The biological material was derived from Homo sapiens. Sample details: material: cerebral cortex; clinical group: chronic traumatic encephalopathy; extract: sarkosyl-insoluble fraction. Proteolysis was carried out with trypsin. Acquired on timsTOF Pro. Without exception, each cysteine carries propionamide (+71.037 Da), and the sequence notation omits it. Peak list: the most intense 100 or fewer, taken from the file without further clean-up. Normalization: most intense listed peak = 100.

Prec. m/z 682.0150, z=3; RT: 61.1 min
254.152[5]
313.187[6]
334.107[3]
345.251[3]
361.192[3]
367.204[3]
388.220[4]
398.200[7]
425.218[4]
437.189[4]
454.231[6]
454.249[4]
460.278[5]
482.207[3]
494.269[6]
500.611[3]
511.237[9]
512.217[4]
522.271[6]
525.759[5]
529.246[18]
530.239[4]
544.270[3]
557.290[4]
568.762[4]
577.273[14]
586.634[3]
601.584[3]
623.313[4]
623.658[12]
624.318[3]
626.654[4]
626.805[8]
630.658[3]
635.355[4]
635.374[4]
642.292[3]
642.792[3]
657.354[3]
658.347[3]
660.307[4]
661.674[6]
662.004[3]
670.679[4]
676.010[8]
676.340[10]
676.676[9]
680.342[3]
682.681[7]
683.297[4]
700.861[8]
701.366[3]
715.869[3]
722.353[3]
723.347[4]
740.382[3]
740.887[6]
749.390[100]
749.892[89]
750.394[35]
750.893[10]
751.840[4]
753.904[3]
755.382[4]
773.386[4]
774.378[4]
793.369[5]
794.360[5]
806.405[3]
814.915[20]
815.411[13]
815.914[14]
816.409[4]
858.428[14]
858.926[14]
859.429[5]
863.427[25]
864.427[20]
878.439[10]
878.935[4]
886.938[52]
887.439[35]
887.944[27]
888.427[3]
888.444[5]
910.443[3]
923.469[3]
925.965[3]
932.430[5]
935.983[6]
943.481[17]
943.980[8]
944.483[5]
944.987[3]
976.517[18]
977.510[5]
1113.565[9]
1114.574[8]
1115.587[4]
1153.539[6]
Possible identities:
#1 GTLGSMPSTVHIGQSMDVVK, probability 99%
Modified residues: none; Chemical formula: C86H146N24O29S2; Calculated monoisotopic mass: 2043.0129 Da; Error: +5.0 ppm; Bonds covered: 13 of 19; Protein: Dedicator of cytokinesis protein 3 (DOCK3, Q8IZD9); Neutral mass: 2043.023 Da; Order not fixed by the main ion series: G1-T2, T9-V10, Q14-M16, V18-K20
Assigned peaks: 254.15 is b3-H2O; 334.11 is int. SMD; 345.25 is y3; 398.20 is b5-H2O; 425.22 is int. STVH; 460.28 is y4; 522.27 is int. PSTVH; 525.76 is b11-H2O^2; 529.25 is b6-H2O; 557.29 is y10^2; 635.36 is int. PSTVHI; 657.35 is y12^2; 676.01 is precursor-H2O^3; 676.34 is precursor-H2O^3 isotope; 676.68 is precursor-H2O^3 2nd isotope; 700.86 is y13^2; 701.37 is y13^2 isotope; 740.38 is y14-H2O^2; 740.89 is y14-NH3^2; 749.39 is y14^2; 749.89 is y14^2 isotope; 750.39 is y14^2 2nd isotope; 750.89 is y14^2 3rd isotope; 806.41 is y7; 814.92 is y15^2; 815.41 is y15^2 isotope; 815.91 is y15^2 2nd isotope; 816.41 is y15^2 3rd isotope; 858.43 is y16^2; 858.93 is y16^2 isotope; 859.43 is y16^2 2nd isotope; 863.43 is y8; 864.43 is y8 isotope; 878.44 is y17-NH3^2; 878.94 is y17-NH3^2 isotope; 886.94 is y17^2; 887.44 is y17^2 isotope; 887.94 is y17^2 2nd isotope; 888.44 is y17^2 3rd isotope; 943.48 is y18^2; 943.98 is y18^2 isotope; 944.48 is y18^2 2nd isotope; 944.99 is y18^2 3rd isotope; 976.52 is y9; 1113.57 is y10; 1114.57 is y10 isotope; 1115.59 is y10 2nd isotope